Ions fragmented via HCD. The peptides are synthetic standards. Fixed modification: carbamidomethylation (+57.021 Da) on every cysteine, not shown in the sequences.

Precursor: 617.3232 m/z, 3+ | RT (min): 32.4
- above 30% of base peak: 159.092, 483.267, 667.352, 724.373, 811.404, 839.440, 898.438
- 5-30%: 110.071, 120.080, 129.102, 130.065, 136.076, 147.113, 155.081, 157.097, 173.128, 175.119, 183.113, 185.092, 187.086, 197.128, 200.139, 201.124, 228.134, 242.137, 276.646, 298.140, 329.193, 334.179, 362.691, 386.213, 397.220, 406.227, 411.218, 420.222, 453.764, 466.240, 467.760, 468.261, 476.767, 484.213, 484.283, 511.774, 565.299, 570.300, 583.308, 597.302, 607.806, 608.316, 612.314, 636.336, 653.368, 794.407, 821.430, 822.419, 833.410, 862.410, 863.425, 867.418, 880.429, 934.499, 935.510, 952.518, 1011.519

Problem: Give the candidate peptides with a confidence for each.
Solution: QVKPEAWLSSGPSPGPGR - firm, 99%

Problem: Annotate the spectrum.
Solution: 175.119 -> y1; 329.193 -> y3; 386.213 -> y4; 483.267 -> y5; 242.137 -> y5²⁺; 570.300 -> y6; 667.352 -> y7; 334.179 -> y7²⁺; 724.373 -> y8; 362.691 -> y8²⁺; 811.404 -> y9; 898.438 -> y10; 1011.519 -> y11; 228.134 -> b2; 653.368 -> b6; 839.440 -> b7; 420.222 -> b7²⁺; 952.518 -> b8; 476.767 -> b8²⁺; 466.240 -> y5-NH3; 276.646 -> y6-H2O²⁺; 880.429 -> y10-H2O; 565.299 -> b5-NH3; 636.336 -> b6-NH3; 821.430 -> b7-H2O; 822.419 -> b7-NH3; 411.218 -> b7-H2O²⁺; 467.760 -> b8-H2O²⁺; 511.774 -> b9-NH3²⁺; 583.308 -> b11-H2O²⁺; 200.139 -> a2; 155.081 -> internal GP; 157.097 -> internal PS-CO; 173.128 -> internal LS-CO; 183.113 -> internal LS-H2O; 185.092 -> internal PS; 201.124 -> internal LS; 298.140 -> internal PEA; 597.302 -> internal PEAWL; 159.092 -> imm. W; 468.261 -> b8-H2O²⁺ M+1

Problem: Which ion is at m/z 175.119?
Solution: The peak at m/z 175.119 is y1: the last residue (R), charge 1+.

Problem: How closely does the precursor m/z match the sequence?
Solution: By calculation the m/z is 617.3234, which means an error of -0.3 ppm.

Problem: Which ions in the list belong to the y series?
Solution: y1, y3, y4, y5, y6, y7, y8, y9, y10 and y11.

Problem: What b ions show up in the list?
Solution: b2, b6, b7 and b8.